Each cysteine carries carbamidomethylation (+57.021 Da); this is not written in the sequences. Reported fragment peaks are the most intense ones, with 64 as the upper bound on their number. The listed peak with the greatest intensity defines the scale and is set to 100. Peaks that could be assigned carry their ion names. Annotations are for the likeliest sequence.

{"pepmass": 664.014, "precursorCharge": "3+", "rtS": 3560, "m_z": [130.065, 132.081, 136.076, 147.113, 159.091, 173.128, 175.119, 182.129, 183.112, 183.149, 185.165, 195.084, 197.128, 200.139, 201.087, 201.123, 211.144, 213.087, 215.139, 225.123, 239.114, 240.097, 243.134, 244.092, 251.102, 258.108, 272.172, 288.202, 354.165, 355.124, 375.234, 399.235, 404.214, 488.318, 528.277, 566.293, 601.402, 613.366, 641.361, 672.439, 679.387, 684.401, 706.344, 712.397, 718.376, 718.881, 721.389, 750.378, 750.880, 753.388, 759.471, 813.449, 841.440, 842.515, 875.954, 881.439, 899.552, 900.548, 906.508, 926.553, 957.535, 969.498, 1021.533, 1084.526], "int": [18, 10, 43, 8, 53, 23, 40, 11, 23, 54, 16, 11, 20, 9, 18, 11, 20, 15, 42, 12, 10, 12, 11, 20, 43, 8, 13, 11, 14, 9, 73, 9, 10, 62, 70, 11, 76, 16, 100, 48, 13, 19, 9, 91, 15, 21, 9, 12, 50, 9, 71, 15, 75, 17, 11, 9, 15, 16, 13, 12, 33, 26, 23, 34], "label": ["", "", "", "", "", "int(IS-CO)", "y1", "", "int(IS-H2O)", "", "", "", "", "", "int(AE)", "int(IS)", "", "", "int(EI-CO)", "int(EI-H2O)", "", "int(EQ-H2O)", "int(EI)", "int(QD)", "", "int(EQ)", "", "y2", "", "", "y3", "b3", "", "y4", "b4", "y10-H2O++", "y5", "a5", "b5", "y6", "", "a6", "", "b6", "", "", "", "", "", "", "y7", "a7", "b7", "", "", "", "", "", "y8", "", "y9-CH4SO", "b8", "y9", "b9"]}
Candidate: REIEIAEQDM(+15.99)SALISLR
Certainty: confident
Calculated monoisotopic mass: 1989.0201 Da; Matched intensity: 64%; Bonds covered: 14 of 16; Protein match: S-adenosylhomocysteine hydrolase-like protein 1 (Ahcyl1, Q80SW1); Position in protein: 118-134; Neutral mass: 1989.020 Da

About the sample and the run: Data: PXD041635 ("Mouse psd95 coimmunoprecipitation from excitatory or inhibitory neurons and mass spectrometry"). Origin (species): Mus musculus. Protein cleavage by trypsin. Which instrument and fragmentation? LTQ and HCD.